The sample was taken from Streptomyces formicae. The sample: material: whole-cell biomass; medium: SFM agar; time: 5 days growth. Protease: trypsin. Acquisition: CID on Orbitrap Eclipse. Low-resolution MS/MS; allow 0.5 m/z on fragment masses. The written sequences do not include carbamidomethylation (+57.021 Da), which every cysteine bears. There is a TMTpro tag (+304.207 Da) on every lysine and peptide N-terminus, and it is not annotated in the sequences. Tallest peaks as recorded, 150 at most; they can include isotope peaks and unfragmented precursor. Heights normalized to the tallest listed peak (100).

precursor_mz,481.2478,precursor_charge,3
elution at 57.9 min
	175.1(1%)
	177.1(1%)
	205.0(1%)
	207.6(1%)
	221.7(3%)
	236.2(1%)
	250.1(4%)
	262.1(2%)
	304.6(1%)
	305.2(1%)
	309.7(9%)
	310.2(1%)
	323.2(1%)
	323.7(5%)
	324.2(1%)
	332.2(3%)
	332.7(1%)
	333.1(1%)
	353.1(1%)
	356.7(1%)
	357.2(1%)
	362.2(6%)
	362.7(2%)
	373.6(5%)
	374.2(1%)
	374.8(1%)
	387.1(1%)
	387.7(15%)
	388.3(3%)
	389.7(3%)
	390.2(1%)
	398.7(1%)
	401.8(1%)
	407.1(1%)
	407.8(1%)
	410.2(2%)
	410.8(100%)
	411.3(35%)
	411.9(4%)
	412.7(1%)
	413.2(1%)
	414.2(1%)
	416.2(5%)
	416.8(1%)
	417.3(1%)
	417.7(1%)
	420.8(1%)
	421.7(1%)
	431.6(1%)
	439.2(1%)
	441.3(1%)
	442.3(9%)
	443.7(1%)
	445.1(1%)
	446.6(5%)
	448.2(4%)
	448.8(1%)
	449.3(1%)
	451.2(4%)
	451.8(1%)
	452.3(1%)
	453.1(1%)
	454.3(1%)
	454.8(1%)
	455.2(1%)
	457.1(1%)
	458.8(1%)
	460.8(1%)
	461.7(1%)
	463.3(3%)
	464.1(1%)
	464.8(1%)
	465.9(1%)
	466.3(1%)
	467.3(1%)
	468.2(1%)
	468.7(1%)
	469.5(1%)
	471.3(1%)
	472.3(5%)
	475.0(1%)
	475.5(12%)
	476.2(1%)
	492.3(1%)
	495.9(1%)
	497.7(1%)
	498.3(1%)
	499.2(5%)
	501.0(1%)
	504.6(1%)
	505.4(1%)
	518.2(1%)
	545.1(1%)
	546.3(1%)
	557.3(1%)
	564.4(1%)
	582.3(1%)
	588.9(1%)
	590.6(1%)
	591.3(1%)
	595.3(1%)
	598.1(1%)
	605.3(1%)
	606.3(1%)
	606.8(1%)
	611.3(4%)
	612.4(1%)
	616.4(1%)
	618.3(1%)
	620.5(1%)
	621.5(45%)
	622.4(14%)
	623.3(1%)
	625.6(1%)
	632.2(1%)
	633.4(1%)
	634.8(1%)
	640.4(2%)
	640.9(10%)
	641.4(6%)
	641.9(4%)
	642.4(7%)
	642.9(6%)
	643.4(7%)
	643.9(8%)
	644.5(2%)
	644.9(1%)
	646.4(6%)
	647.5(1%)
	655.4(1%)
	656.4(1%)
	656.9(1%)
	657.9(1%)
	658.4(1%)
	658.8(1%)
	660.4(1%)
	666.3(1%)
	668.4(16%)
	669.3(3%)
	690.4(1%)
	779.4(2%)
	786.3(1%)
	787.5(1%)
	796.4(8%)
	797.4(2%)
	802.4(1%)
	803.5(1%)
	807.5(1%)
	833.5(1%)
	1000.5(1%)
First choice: HGFQGYWSR
Estimated confidence: confident
Other contenders: none
Molecular formula: C61[13C]7H93N17[15N]2O16
Mass error: -0.5 ppm
Matched intensity: 22%
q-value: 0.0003
Species: Streptomyces formicae
Residues the ladder does not order: W7-R9
Peak identities:
* 668.4 = y5
* 387.7 = b4 2+
* 475.5 = parent-H2O 3+
* 442.3 = b1
* 796.4 = y6
* 646.4 = b3
* 323.7 = b3 2+
* 416.2 = b5 2+
* 499.2 = b2
* 472.3 = y7 2+
* 448.2 = y3
* 611.3 = y4
* 669.3 = y5 iso1
* 389.7 = y6-H2O 2+
* 221.7 = b1 2+
* 463.3 = y7-H2O 2+
* 797.4 = y6 iso1
* 647.5 = b3 iso1
* 612.4 = y4 iso1